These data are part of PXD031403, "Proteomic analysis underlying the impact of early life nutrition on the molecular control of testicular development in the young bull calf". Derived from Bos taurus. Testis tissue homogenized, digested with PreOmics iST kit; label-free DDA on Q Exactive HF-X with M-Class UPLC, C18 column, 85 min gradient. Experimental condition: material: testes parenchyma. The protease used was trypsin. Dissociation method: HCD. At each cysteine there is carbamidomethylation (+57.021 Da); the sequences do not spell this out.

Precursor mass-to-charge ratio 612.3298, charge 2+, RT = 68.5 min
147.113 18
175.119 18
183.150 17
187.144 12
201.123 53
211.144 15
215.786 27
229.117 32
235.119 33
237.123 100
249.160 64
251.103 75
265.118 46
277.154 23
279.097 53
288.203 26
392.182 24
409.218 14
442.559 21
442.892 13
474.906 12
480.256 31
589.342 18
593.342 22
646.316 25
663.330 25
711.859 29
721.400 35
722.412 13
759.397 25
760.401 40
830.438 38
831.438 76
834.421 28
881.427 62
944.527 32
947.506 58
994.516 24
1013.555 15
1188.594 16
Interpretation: YILGSIVDSEK (confidence 90%)
Chemical formula: C55H90N12O19
Matched intensity: 16%
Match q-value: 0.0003
Observed mass: 1222.645 Da
Order taken from the database: Y1-I2, G4-E10
Fragment ions:
147.113 18 y1
175.119 18 ?
183.150 17 ?
187.144 12 ?
201.123 53 ?
211.144 15 ?
215.786 27 ?
229.117 32 ?
235.119 33 ?
237.123 100 ?
249.160 64 a2
251.103 75 ?
265.118 46 ?
277.154 23 b2
279.097 53 ?
288.203 26 ?
392.182 24 ?
409.218 14 ?
442.559 21 ?
442.892 13 ?
474.906 12 ?
480.256 31 ?
589.342 18 ?
593.342 22 ?
646.316 25 ?
663.330 25 ?
711.859 29 ?
721.400 35 ?
722.412 13 ?
759.397 25 y7-H2O
760.401 40 ?
830.438 38 ?
831.438 76 ?
834.421 28 y8
881.427 62 ?
944.527 32 ?
947.506 58 y9
994.516 24 ?
1013.555 15 ?
1188.594 16 ?